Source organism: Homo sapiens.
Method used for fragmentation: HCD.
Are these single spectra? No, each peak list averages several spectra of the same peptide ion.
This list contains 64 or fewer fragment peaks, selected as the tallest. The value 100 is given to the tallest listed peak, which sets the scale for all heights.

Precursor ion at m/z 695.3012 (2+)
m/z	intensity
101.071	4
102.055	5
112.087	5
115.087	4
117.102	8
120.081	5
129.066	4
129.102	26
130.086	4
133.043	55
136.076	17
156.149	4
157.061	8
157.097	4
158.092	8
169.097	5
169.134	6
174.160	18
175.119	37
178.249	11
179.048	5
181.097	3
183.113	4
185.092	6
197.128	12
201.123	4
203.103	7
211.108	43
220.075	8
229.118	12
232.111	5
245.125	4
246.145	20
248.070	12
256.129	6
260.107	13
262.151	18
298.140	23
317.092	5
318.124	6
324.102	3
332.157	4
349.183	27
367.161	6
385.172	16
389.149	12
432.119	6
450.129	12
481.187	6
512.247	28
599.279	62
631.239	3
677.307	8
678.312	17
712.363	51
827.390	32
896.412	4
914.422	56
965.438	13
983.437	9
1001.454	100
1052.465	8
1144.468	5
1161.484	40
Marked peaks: 175.119 is y1, 262.151 is y2, 349.183 is y3, 512.247 is y4, 599.279 is y5, 712.363 is y6, 827.390 is y7, 914.422 is y8, 1001.454 is y9, 1161.484 is y10, 229.118 is b2, 389.149 is b3, 158.092 is y1-NH3, 245.125 is y2-NH3, 332.157 is y3-NH3, 896.412 is y8-H2O, 983.437 is y9-H2O, 1144.468 is y10-NH3, 211.108 is b2-H2O, 102.055 is a1, 201.123 is a2, 220.075 is internal-C(+57.02)S-CO, 232.111 is internal-VC(+57.02)-CO, 248.070 is internal-C(+57.02)S, 260.107 is internal-VC(+57.02), 450.129 is internal-C(+57.02)SSD, 112.087 is immonium R-NH3, 133.043 is immonium C(cam), 136.076 is immonium Y
Putative IDs: {"(+42.01)-SVC(+57.02)SSDLSYSSR": "99%"}
Mods: acetylation on the N-terminus and carbamidomethylation on C3
Monoisotopic mass: 1388.5878 Da
Explained intensity: 70%
Taxon: Homo sapiens
Order not fixed by the main ion series: S1-V2